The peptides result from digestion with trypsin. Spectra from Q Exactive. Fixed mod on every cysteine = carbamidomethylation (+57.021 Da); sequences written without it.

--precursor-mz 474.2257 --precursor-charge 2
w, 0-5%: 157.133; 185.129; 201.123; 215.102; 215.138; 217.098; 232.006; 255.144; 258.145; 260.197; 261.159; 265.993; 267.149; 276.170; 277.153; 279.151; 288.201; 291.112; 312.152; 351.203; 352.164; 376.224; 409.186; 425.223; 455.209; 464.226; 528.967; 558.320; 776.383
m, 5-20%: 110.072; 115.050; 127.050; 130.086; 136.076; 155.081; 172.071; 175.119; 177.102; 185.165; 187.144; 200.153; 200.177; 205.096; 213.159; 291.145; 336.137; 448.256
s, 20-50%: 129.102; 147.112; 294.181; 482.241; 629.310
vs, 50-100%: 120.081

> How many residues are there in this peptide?
Peptide length = 9 residues.

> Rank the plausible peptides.
GGGFFGMFK (firm)

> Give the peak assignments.
  147.112 y1
  294.181 y2
  425.223 y3
  482.241 y4
  629.310 y5
  776.383 y6
  115.050 b2
  172.071 b3
  129.102 y1-H2O
  130.086 y1-NH3
  276.170 y2-H2O
  277.153 y2-NH3
  177.102 internal-GF-CO
  205.096 internal-GF
  336.137 internal-FGM
  352.164 internal-GFF
  409.186 internal-GGFF
  120.081 immonium F